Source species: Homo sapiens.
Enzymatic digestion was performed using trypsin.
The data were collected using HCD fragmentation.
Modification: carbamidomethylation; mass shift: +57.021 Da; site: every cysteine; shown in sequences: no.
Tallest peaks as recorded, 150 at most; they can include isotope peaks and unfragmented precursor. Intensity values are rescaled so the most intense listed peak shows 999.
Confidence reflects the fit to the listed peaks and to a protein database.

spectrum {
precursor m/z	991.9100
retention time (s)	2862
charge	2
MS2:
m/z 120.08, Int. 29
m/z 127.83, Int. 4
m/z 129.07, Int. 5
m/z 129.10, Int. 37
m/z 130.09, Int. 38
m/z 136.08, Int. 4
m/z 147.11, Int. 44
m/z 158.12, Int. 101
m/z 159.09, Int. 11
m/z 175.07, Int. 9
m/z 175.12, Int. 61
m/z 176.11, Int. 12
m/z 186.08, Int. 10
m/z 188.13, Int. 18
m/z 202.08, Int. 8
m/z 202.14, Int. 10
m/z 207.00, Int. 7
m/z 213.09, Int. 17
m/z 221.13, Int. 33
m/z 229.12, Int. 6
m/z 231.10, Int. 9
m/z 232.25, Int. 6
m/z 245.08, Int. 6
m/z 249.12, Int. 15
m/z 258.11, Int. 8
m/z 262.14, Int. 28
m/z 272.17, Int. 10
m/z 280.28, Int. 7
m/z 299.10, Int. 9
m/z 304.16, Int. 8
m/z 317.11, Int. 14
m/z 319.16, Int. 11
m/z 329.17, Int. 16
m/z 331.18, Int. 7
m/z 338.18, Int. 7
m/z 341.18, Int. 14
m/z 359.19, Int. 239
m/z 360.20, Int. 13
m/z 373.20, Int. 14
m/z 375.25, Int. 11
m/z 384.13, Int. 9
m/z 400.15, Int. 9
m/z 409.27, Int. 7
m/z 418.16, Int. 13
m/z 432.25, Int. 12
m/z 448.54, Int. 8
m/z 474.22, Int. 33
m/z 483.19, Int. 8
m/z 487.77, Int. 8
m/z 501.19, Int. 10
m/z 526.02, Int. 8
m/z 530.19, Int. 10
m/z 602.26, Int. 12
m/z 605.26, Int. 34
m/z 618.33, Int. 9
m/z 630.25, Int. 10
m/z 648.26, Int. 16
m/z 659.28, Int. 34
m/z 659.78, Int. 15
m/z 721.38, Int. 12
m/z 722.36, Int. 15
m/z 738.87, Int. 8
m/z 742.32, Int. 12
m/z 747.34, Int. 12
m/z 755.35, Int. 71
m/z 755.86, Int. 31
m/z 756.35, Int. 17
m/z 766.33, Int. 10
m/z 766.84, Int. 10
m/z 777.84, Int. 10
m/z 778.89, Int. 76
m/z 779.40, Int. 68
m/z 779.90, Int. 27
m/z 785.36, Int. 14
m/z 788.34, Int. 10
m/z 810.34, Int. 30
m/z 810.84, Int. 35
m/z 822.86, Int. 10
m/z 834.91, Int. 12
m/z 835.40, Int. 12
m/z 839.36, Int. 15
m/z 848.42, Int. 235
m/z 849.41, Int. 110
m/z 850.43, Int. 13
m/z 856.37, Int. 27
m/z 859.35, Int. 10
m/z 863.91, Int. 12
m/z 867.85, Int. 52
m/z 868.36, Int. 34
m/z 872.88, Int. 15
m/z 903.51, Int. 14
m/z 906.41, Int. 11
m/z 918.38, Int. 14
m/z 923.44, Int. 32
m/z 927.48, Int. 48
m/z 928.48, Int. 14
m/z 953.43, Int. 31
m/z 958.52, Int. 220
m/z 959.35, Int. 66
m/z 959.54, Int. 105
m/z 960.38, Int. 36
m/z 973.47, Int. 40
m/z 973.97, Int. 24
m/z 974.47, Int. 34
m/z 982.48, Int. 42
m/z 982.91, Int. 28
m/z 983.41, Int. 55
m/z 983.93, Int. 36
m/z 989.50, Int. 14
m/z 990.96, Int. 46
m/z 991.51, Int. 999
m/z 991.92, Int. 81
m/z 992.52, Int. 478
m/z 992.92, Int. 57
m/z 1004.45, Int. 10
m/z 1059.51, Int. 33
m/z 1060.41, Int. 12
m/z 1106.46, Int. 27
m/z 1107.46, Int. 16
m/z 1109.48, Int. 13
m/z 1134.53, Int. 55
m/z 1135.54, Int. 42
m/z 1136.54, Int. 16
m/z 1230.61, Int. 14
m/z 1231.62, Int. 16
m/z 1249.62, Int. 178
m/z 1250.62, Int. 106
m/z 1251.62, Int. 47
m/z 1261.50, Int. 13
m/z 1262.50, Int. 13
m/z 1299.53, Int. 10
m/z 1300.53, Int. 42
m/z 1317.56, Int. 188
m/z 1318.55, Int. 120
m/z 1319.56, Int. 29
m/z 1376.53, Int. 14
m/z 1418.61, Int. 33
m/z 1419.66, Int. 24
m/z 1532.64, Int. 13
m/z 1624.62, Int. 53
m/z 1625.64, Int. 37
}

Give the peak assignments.
y1 at 147.11, y2 at 262.14, y3 at 359.19, y4 at 474.22, y5 at 605.26, y6 at 742.32, y7 at 856.37, y9 at 1106.46, y11 at 1317.56, y11++ at 659.28, y12 at 1418.61, y13 at 1532.64, y13++ at 766.84, y14++ at 810.34, y15++ at 867.85, y16++ at 918.38, b2 at 249.12, b14 at 1624.62, y1-H2O at 129.10, y1-NH3 at 130.09, y3-H2O at 341.18, y11-H2O at 1299.53, y11-NH3 at 1300.53, b6-H2O at 648.26, b8-H2O at 859.35, a2 at 221.13, prec-H2O++ at 982.91, prec-NH3++ at 983.41, prec++ at 991.92, internal N(deam)SN-H2O at 299.10, internal N(deam)SN at 317.11, internal HMD at 384.13, internal TN(deam)SN at 418.16, imm(F) at 120.08, imm(Y) at 136.08, y3 iso1 at 360.20, y11++ iso1 at 659.78, y14++ iso1 at 810.84, y15++ iso1 at 868.36, y9 iso1 at 1107.46, y11 iso1 at 1318.55, y11 iso2 at 1319.56

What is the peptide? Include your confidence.
1. FTN(deam)SNTPNSYNHMDPDK: confident

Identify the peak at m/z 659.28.
The peak at m/z 659.28 is the ion y11++, which here means the last 11 residues (PNSYNHMDPDK), charge 2+.

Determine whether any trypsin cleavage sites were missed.
No site was missed.

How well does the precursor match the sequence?
Theory gives m/z 991.9129; the error is then -2.9 ppm.